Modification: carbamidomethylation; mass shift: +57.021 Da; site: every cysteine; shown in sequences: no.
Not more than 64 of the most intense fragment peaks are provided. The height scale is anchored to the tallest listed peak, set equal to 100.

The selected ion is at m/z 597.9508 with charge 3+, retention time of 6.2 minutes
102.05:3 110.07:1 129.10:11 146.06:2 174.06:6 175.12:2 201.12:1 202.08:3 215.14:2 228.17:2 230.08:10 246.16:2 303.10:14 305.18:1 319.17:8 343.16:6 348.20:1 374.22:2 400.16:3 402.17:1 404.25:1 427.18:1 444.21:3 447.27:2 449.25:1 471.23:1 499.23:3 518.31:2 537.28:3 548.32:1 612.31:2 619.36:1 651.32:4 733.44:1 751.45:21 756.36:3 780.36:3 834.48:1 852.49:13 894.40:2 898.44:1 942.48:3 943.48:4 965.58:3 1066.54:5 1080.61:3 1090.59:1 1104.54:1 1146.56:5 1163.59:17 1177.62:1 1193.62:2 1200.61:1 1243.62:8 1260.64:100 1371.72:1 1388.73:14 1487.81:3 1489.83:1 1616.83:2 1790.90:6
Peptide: FDHVITNANENYQAR
Confidence: 0.90
Modified residues: none
Calculated mass: 1790.8336 Da
Intensity explained: 10%
Bond coverage: 10 of 14
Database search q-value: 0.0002
Order not shown by the fragments: F1-H3, T6-A8
Labelled peaks:
102.05 3 imm(E)
110.07 1 imm(H)
129.10 11 n/a
146.06 2 n/a
174.06 6 n/a
175.12 2 y1
201.12 1 n/a
202.08 3 n/a
215.14 2 n/a
228.17 2 n/a
230.08 10 n/a
246.16 2 y2
303.10 14 n/a
305.18 1 n/a
319.17 8 n/a
343.16 6 n/a
348.20 1 n/a
374.22 2 y3
400.16 3 b3
402.17 1 n/a
404.25 1 n/a
427.18 1 n/a
444.21 3 n/a
447.27 2 n/a
449.25 1 n/a
471.23 1 a4
499.23 3 b4
518.31 2 n/a
537.28 3 y4
548.32 1 n/a
612.31 2 b5
619.36 1 n/a
651.32 4 y5
733.44 1 n/a
751.45 21 n/a
756.36 3 y13-H2O++
780.36 3 y6
834.48 1 n/a
852.49 13 n/a
894.40 2 y7
898.44 1 b8
942.48 3 n/a
943.48 4 n/a
965.58 3 n/a
1066.54 5 n/a
1080.61 3 n/a
1090.59 1 n/a
1104.54 1 n/a
1146.56 5 n/a
1163.59 17 n/a
1177.62 1 n/a
1193.62 2 n/a
1200.61 1 n/a
1243.62 8 n/a
1260.64 100 n/a
1371.72 1 n/a
1388.73 14 n/a
1487.81 3 n/a
1489.83 1 n/a
1616.83 2 n/a
1790.90 6 n/a

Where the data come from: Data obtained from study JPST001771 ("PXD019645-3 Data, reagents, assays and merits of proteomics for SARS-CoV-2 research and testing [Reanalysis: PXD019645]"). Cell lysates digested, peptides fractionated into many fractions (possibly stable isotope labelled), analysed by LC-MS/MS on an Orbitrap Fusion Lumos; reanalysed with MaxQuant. The sample: material: cells. Proteolytic enzyme: trypsin. What were the spectra measured on? Orbitrap Fusion Lumos.